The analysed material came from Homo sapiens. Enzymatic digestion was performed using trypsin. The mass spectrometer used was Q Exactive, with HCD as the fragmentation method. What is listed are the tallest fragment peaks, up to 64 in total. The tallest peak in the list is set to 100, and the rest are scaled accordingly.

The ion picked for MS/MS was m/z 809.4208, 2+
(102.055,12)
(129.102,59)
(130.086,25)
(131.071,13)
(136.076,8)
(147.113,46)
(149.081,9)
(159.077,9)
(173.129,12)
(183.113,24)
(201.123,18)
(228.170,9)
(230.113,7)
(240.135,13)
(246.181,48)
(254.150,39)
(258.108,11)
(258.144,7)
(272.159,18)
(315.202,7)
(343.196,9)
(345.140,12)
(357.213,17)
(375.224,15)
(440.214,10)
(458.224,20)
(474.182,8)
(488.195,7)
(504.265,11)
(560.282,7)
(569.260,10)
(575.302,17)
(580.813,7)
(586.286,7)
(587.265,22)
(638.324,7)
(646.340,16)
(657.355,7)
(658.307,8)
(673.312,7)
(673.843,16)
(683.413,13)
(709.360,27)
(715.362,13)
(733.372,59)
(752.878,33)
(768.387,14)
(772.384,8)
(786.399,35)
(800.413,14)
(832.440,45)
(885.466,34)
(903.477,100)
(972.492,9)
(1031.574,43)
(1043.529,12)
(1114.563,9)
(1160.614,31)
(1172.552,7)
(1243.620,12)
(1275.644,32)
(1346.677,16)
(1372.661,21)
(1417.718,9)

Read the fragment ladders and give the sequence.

From precursor m/z 809.4208 and charge 2+, the neutral mass comes to 1616.827 Da.

y series, C-terminal end first, starting from the mass of water plus a proton (19.018):
y1 147.113: +128.095 = K
y2 246.181: +99.068 = V
y3 375.224: +129.043 = E
y4 504.265: +129.041 = E
y5 575.302: +71.037 = A
y6 646.340: +71.038 = A
y7 733.372: +87.032 = S
y8 832.440: +99.068 = V
y9 903.477: +71.037 = A
y10 1031.574: +128.097 = K
y11 1160.614: +129.040 = E
y12 1275.644: +115.030 = D
y13 1346.677: +71.033 = A
y14 1417.718: +71.041 = A
The last y ion falls 200.12 short of MH+, which corresponds to a gap that may be L/I + S, or T + V (this step gives no order)

The b ladder begins at 1.007 (a proton) and is read from the N-terminus:
b2 201.123: +200.116 = a gap that may be L/I + S, or T + V (this step gives no order)
b3 272.159: +71.036 = A
b4 343.196: +71.037 = A
b5 458.224: +115.028 = D
b6 587.265: +129.041 = E
b7 715.362: +128.097 = K
b8 786.399: +71.037 = A
b9 885.466: +99.067 = V
b10 972.492: +87.026 = S
b11 1043.529: +71.037 = A
b12 1114.563: +71.034 = A
b13 1243.620: +129.057 = E
b14 1372.661: +129.041 = E
Taking water and the last b ion from MH+ leaves 227.16 = a gap that may be K + V (this step gives no order)

These singly charged ions give only part of the sequence: {200.116}AADEKAVSAAEEVK.

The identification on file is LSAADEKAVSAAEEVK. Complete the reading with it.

LS accounts for the 200.116 gap (calc. 200.116).
Calculated mass 1616.826 Da; observed 1616.827 Da.

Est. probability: 0.99
Assignments: immonium E (102.06), y1-H2O (129.10), y1-NH3 (130.09), y1 (147.11), SA internal (159.08), a2 (173.13), b2-H2O (183.11), b2 (201.12), y2-H2O (228.17), SAA internal (230.11), EK-H2O internal (240.14), y2 (246.18), b3-H2O (254.15), AAD internal (258.11), EK internal (258.14), b3 (272.16), a4 (315.20), b4 (343.20), SAAD internal (345.14), y3-H2O (357.21), y3 (375.22), b5-H2O (440.21), b5 (458.22), y4 (504.27), b6-H2O (569.26), y5 (575.30), y11(2+) (580.81), b6 (587.27), y12(2+) (638.32), y6 (646.34), y13(2+) (673.84), y14(2+) (709.36), b7 (715.36), y7 (733.37), y15(2+) (752.88), b8-H2O (768.39), b8 (786.40), precursor-H2O(2+) (800.41), y8 (832.44), b9 (885.47), y9 (903.48), b10 (972.49), y10 (1031.57), b11 (1043.53), b12 (1114.56), y11 (1160.61), b13 (1243.62), y12 (1275.64), y13 (1346.68), b14 (1372.66), y14 (1417.72)